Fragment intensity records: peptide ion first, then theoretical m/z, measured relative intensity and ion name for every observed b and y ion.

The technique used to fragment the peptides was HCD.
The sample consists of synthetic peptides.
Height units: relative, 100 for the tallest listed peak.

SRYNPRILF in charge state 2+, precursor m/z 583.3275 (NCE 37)
166.086 ... 27 y1
244.140 ... 23 b2
261.127 ... 2 b4²⁺
279.170 ... 22 y2
309.653 ... 1 b5²⁺
387.704 ... 100 b6²⁺
407.204 ... 7 b3
444.246 ... 22 b7²⁺
500.788 ... 32 b8²⁺
521.247 ... 89 b4
539.811 ... 7 y8²⁺
548.355 ... 4 y4
618.299 ... 3 b5
645.408 ... 64 y5
759.451 ... 31 y6
887.485 ... 1 b7
922.515 ... 72 y7

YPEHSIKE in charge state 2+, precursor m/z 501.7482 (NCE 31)
148.060 ... 23 y1
276.155 ... 24 y2
389.239 ... 7 y3
420.217 ... 100 y7²⁺
476.271 ... 16 y4
613.330 ... 29 y5
727.341 ... 14 b6
742.373 ... 17 y6
839.426 ... 30 y7
855.436 ... 7 b7

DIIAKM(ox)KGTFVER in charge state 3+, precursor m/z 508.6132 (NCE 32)
175.119 ... 22 y1
229.118 ... 65 b2
275.653 ... 3 y4²⁺
304.162 ... 9 y2
342.202 ... 13 b3
403.230 ... 19 y3
413.239 ... 3 b4
418.735 ... 4 y7²⁺
437.247 ... 1 b8²⁺
492.253 ... 28 y8²⁺
550.298 ... 30 y4
556.300 ... 46 y9²⁺
591.819 ... 100 y10²⁺
648.361 ... 97 y11²⁺
651.346 ... 18 y5
708.367 ... 51 y6
836.462 ... 24 y7
983.498 ... 11 y8

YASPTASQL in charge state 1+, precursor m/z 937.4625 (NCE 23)
260.160 ... 1 y2
322.140 ... 2 b3
347.193 ... 2 y3
418.230 ... 2 y4
520.240 ... 10 b5
591.277 ... 41 b6
616.330 ... 100 y6
678.309 ... 24 b7
703.362 ... 59 y7
774.399 ... 2 y8
806.368 ... 41 b8

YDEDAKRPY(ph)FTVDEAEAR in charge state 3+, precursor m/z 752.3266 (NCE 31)
175.119 ... 34 y1
246.156 ... 52 y2
279.098 ... 49 b2
408.140 ... 10 b3
439.704 ... 9 b7²⁺
446.236 ... 16 y4
575.278 ... 46 y5
689.290 ... 50 y11²⁺
690.305 ... 86 y6
767.340 ... 53 y12²⁺
783.337 ... 12 b12²⁺
789.374 ... 29 y7
831.388 ... 39 y13²⁺
866.906 ... 60 y14²⁺
878.400 ... 30 b7
890.421 ... 33 y8
924.420 ... 68 y15²⁺
988.941 ... 38 y16²⁺
1037.490 ... 14 y9
1046.455 ... 100 y17²⁺

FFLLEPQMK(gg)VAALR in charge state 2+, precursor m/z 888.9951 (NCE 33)
175.119 ... 4 y1
288.203 ... 6 y2
295.144 ... 35 b2
359.240 ... 3 y3
408.228 ... 23 b3
430.277 ... 5 y4
521.312 ... 2 b4
529.346 ... 3 y5
564.321 ... 24 y9²⁺
650.355 ... 2 b5
771.484 ... 4 y6
902.524 ... 6 y7
1030.583 ... 3 y8
1127.635 ... 100 y9
1256.678 ... 26 y10
1369.762 ... 13 y11
1482.846 ... 4 y12

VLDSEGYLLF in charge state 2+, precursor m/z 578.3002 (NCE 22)
166.086 ... 100 y1
213.160 ... 7 b2
279.170 ... 41 y2
328.187 ... 3 b3
392.254 ... 7 y3
764.346 ... 30 b7
877.430 ... 78 b8
990.514 ... 42 b9

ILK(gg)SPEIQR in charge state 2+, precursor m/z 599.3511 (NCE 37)
175.119 ... 19 y1
227.175 ... 5 b2
273.156 ... 2 y4²⁺
303.178 ... 6 y2
321.682 ... 3 y5²⁺
327.203 ... 1 b5²⁺
416.262 ... 14 y3
469.313 ... 16 b3
486.267 ... 5 y7²⁺
542.809 ... 3 y8²⁺
545.304 ... 3 y4
642.357 ... 78 y5
729.389 ... 100 y6
971.527 ... 54 y7
1084.611 ... 9 y8